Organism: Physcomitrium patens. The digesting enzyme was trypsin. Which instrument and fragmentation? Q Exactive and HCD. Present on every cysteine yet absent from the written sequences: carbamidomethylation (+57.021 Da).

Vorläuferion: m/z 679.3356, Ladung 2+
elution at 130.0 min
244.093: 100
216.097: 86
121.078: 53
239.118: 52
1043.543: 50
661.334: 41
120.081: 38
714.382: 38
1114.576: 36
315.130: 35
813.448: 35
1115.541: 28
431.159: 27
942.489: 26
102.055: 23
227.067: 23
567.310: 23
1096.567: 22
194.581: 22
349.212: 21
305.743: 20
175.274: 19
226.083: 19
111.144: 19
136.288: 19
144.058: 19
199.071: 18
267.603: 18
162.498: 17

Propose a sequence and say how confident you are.
NEATEVFFATTK (confidence 99%)

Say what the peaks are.
102.055: immonium E
120.081: immonium F
216.097: a(2)
226.083: b(2)-H2O
227.067: b(2)-NH3
244.093: b(2)
315.130: b(3)
349.212: y(3)
567.310: y(5)
714.382: y(6)
813.448: y(7)
942.489: y(8)
1043.543: y(9)
1096.567: y(10)-H2O
1114.576: y(10)